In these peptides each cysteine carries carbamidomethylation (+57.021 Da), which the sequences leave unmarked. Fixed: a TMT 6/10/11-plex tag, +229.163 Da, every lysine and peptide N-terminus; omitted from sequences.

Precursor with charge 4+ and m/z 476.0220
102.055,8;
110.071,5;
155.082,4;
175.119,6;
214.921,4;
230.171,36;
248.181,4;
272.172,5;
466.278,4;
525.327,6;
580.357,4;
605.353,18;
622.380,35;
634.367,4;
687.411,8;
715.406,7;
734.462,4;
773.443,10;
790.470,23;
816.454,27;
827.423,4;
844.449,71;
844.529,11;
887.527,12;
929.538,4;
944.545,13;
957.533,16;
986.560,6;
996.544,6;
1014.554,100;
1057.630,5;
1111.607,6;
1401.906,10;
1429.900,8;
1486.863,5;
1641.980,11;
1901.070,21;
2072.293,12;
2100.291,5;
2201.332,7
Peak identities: 175.119 = y1 +R; 272.172 = y2 +P; 525.327 = y4 +PR; 622.380 = y5 +P; 790.470 = y7 +PA; 887.527 = y8 +P; 944.545 = y9 +G; 1057.630 = y10 +L; 715.406 = b6; 844.449 = b7 +E; 957.533 = b8 +L; 1014.554 = b9 +G; 1111.607 = b10 +P; 605.353 = y5-NH3; 773.443 = y7-NH3; 827.423 = b7-NH3; 996.544 = b9-H2O; 687.411 = a6; 816.454 = a7; 929.538 = a8; 986.560 = a9; 1901.070 = p; 155.082 = int(GP); 102.055 = immonium E; 230.171 = tag ion
Peptide call: RGGGGTELGPPAPPRPR
P(correct): 99%
Explained intensity: 82% | Backbone bonds with an ion: 9 of 16 | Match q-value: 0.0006 | Source protein: 7SK snRNA methylphosphate capping enzyme (MEPCE, Q7L2J0) | Protein's organism: Homo sapiens | Measured neutral mass: 1900.059 Da | Order not fixed by the main ion series: R1-T6, P11-A12, P14-R15

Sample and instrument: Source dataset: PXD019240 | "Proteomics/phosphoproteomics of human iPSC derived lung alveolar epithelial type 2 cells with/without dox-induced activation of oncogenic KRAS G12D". Derived from Homo sapiens. Experimental condition: strain: iPSC line with NKX2-1 GFP and SFTPC tdTomato reporters; material: iPSC-derived alveolar epithelial type 2 cells; genotype: doxycycline-inducible KRAS G12D in AAVS1; extract: whole proteome; tmt mix: doxycycline vs vehicle. Digestion: trypsin. Acquisition instrument: Q Exactive HF-X. Fragment m/z values are singly charged equivalents where a charge could be assigned, and as recorded otherwise.